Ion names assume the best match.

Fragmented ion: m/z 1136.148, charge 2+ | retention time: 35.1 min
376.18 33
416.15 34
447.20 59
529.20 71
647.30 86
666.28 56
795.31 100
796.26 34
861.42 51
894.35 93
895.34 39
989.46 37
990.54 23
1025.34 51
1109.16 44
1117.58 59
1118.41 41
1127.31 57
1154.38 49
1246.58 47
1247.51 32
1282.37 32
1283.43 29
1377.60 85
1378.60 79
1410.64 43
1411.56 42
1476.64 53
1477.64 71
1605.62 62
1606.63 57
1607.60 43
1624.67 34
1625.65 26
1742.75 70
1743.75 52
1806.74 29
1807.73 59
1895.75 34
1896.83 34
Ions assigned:
- y1, 376.18
- y2, 447.20
- y4, 647.30
- y6, 861.42
- y7, 989.46
- y8, 1117.58
- y9, 1246.58
- y10, 1377.60
- y11, 1476.64
- y12, 1605.62
- y13, 1742.75
- b2, 416.15
- b3, 529.20
- b4, 666.28
- b5, 795.31
- b6, 894.35
- b7, 1025.34
- b8, 1154.38
- b10, 1410.64
- b12, 1624.67
- b15, 1895.75
- b14-H2O, 1806.74
- precursor-H2O²⁺, 1127.31
- b5 isotope, 796.26
- b6 isotope, 895.34
- y7 isotope, 990.54
- y8 isotope, 1118.41
- y9 isotope, 1247.51
- y10 isotope, 1378.60
- b10 isotope, 1411.56
- y12 isotope, 1606.63
- b12 isotope, 1625.65
- y13 isotope, 1743.75
- b15 isotope, 1896.83
Sequence: (+229.16)-SVLHEVMEQQTLSIAK(+229.16)
P(correct): 99%
PTMs: a TMT 6/10/11-plex tag on the N-terminus and a TMT 6/10/11-plex tag on K16 | Molecular formula: C94[13C]8H173N23[15N]2O30S | Calculated monoisotopic mass: 2270.2710 Da | Species: Homo sapiens | Observed mass: 2270.281 Da | Residues whose order the peaks leave open: S1-V2, T11-L12, S13-I14

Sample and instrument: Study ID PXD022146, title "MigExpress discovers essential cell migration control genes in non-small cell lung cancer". In terms of species, the sample is from Homo sapiens. Urea lysis, in-solution tryptic digestion, SepPAK cleanup, TMT10plex labelling, trimodal mixed-mode fractionation into 32 fractions; DDA multi-notch MS3 on Orbitrap Fusion Lumos, 1 h gradient per fraction. Conditions of this sample: material: cultured cells (cell lysate); medium: RPMI with 10% FBS. For digestion, trypsin was used. The instrument in this experiment was Orbitrap Fusion Lumos; ions were fragmented by CID. MS2 resolution: low (0.5 m/z tolerance).